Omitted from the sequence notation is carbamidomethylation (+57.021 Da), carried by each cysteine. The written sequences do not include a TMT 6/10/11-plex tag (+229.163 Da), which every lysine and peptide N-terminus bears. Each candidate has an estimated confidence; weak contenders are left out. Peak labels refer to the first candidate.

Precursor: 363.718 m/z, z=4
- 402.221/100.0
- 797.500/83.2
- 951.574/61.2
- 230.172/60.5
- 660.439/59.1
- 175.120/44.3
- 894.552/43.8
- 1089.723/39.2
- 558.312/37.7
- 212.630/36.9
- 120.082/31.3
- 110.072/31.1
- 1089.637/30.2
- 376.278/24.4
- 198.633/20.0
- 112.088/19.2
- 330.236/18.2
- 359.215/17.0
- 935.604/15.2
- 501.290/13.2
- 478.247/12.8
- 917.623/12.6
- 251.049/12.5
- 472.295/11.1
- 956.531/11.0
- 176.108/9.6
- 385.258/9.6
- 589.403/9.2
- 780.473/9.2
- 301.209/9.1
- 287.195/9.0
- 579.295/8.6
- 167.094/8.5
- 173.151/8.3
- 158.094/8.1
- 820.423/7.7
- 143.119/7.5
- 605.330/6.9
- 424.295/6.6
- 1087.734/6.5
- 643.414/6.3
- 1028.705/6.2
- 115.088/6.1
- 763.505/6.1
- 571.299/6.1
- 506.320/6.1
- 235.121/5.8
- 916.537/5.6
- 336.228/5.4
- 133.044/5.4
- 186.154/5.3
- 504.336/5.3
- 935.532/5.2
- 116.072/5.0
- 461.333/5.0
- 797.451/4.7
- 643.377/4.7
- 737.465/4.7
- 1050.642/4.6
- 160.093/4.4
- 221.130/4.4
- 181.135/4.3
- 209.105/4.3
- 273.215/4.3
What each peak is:
* 175.120 = y1 +R
* 589.403 = y3 +GK
* 660.439 = y4 +A
* 797.500 = y5 +H
* 894.552 = y6 +P
* 951.574 = y7 +G
* 1050.642 = y8 +V
* 287.195 = b1 +G
* 402.221 = b2 +D
* 501.290 = b3 +V
* 558.312 = b4 +G
* 158.094 = y1-NH3
* 643.414 = y4-NH3
* 780.473 = y5-NH3
* 359.215 = p-H2O++++
* 209.105 = int. HA
* 235.121 = int. PH
* 110.072 = H immonium
* 112.088 = R-NH3 immonium
* 230.172 = intact tag
Peptide call: GDVGPHAGKR
Chance of being right: 0.99
PTMs: only the fixed ones
Chemical formula: C57[13C]8H108N18[15N]2O17
Theoretical neutral mass: 1450.8410 Da
Intensity explained: 57%
Backbone bonds with an ion: 8 of 9
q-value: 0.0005
Precursor neutral mass: 1450.843 Da
Order taken from the database: G8-K9

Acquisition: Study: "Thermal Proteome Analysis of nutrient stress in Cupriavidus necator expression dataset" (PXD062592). The sample was taken from Cupriavidus necator H16. Experimental condition: strain: H16; material: cells. Digestion enzyme: trypsin. What were the spectra measured on? Q Exactive. Where isotope peaks gave a fragment's charge, it was converted to its singly charged m/z.